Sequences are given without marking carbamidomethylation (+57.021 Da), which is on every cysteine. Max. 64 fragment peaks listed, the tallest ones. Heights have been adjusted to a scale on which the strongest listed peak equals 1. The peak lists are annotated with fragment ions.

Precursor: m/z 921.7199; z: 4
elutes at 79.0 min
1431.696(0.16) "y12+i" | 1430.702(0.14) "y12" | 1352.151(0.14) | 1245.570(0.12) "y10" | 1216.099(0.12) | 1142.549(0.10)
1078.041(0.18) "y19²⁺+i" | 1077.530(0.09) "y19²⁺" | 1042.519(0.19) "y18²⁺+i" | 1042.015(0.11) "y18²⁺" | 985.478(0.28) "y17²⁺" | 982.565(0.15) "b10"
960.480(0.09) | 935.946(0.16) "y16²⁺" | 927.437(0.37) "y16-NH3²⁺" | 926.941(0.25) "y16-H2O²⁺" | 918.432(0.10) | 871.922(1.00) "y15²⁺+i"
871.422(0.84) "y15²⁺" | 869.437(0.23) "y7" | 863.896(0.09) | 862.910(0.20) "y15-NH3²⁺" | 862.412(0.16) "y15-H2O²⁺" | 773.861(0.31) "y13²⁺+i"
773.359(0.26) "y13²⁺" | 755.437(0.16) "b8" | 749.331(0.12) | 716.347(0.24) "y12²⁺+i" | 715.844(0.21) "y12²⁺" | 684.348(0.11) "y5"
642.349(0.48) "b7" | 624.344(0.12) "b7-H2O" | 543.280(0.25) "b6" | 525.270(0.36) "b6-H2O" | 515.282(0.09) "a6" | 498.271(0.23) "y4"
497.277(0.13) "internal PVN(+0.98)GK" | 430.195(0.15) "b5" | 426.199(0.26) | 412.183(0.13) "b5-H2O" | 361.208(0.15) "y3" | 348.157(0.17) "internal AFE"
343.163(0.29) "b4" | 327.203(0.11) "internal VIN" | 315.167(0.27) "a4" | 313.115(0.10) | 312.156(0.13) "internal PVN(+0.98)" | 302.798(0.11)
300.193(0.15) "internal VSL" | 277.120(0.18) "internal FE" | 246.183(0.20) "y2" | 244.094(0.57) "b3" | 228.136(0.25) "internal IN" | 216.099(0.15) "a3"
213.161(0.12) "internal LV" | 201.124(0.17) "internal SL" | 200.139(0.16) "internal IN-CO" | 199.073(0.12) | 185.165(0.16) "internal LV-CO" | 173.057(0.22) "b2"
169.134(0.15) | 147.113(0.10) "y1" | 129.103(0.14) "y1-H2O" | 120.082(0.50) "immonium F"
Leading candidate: DGAVSLVINLGSGAFEAIVEPVN(+0.98)GKFNDNAWHDVK (firm)
Modified residues: deamidation on N23
Chemical formula: C165H251N43O53
Theoretical neutral mass: 3682.8267 Da
Matched intensity: 89%
Bond coverage: 22 of 34
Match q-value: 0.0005
Order taken from the database: D1-G2, N9-L10, G11-E16, P21-V22, G24-K25, F26-D28, N29-A30

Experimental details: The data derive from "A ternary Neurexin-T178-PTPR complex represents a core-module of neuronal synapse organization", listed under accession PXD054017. Organisms in this study: Mus musculus and Rattus norvegicus. The protease here was trypsin. Fragmentation: HCD.